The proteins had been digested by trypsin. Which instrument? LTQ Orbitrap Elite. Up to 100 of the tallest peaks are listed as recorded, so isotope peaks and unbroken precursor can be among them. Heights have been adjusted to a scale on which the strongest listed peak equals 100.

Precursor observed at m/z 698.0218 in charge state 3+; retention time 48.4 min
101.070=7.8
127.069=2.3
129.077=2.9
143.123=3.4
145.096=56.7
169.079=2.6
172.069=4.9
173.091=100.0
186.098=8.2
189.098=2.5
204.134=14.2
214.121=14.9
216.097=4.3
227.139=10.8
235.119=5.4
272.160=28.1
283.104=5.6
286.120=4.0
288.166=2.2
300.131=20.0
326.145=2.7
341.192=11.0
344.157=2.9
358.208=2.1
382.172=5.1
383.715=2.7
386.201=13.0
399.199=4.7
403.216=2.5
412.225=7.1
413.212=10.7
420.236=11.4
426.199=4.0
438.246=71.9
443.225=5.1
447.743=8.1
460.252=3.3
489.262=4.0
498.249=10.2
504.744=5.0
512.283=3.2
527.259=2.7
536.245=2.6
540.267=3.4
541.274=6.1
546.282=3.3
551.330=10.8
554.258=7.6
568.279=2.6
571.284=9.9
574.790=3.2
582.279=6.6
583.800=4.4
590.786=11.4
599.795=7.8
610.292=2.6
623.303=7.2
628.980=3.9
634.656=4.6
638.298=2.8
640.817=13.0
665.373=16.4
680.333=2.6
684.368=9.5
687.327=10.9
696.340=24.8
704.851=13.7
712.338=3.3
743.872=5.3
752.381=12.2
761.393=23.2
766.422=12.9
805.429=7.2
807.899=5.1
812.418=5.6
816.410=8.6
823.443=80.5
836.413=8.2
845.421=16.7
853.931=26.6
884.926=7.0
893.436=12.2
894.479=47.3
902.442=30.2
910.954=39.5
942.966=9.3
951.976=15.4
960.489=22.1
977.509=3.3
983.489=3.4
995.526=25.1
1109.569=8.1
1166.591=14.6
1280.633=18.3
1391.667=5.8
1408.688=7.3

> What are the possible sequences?
  TAVNGQLQNGNTAGTNLPHGK [0.99]

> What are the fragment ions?
* 173.091 = b2
* 823.443 = y8
* 438.246 = y4
* 145.096 = a2
* 894.479 = y9
* 910.954 = y18^2
* 902.442 = y18-NH3^2
* 272.160 = b3
* 853.931 = y17^2
* 995.526 = y10
* 696.340 = y14-NH3^2
* 761.393 = y15^2
* 960.489 = y19^2
* 300.131 = internal NGQ
* 1280.633 = y13
* 845.421 = y17-NH3^2
* 665.373 = y6
* 951.976 = y19-NH3^2
* 214.121 = internal VN
* 1166.591 = y12
* 204.134 = y2
* 704.851 = y14^2
* 386.201 = b4
* 640.817 = y13^2
* 766.422 = y7
* 752.381 = y15-H2O^2
* 420.236 = y4-H2O
* 341.192 = y3
* 551.330 = y5
* 413.212 = internal NGQL
* 571.284 = b6
* 684.368 = b7
* 816.410 = y16-H2O^2
* 447.743 = y9^2
* 1109.569 = y11
* 101.070 = Imm-Q
* 554.258 = b6-NH3
* 1408.688 = y14
* 805.429 = y8-H2O
* 412.225 = y8^2
* 1391.667 = y14-NH3
* 812.418 = b8
* 235.119 = internal PH
* 443.225 = b5
* 399.199 = internal VNGQ
* 583.800 = y12^2
* 216.097 = internal NT
* 489.262 = y10-H2O^2
* 426.199 = b5-NH3
* 983.489 = b10
* 977.509 = y10-H2O
* 546.282 = y11-H2O^2
* 574.790 = y12-H2O^2
* 344.157 = internal GNTA
* 383.715 = y7^2
* 403.216 = y8-H2O^2
* 358.208 = a4

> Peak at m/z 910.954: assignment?
m/z 910.954 is y18^2: the last 18 residues (NGQLQNGNTAGTNLPHGK), charge 2+.

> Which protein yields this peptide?
SCP domain-containing protein (A0A8L8JQ17), residues 45 to 65; number of other genes with the same peptide: 1.

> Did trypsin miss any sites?
The peptide contains none.